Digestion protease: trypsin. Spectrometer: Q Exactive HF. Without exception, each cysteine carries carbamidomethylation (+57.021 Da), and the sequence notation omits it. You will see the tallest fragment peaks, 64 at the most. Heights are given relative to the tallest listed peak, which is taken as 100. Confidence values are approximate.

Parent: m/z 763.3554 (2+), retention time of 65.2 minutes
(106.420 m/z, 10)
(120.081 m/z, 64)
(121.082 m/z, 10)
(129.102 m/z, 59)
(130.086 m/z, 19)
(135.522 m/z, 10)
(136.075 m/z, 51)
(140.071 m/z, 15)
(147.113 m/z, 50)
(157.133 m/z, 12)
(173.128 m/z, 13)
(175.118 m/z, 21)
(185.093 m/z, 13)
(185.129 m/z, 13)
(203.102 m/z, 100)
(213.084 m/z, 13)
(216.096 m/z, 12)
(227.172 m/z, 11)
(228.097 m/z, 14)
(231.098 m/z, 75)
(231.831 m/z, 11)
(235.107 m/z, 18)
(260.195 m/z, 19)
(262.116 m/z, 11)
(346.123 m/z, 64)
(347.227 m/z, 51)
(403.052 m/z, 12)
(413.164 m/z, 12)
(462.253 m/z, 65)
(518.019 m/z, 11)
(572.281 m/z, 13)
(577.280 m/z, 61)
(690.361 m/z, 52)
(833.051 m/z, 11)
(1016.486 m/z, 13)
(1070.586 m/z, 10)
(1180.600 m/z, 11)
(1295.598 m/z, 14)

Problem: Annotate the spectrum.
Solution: 120.08 = F immonium | 129.10 = y1-H2O | 130.09 = y1-NH3 | 147.11 = y1 | 203.10 = a2 | 213.08 = b2-H2O | 216.10 = NT internal | 231.10 = b2 | 260.20 = y2 | 262.12 = FN internal | 346.12 = b3 | 347.23 = y3 | 462.25 = y4 | 577.28 = y5 | 690.36 = y6 | 1016.49 = y9-NH3 | 1295.60 = y11

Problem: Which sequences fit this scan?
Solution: TEDFNTQLN(deam)DSLK
Probability correct: 99%
Also possible: none close

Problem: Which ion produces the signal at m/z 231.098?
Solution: m/z 231.098 represents b2, namely the first 2 residues (TE), charge 1+.

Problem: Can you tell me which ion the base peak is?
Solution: For m/z 203.102, the assignment is a2: the first 2 residues (TE), charge 1+, minus CO.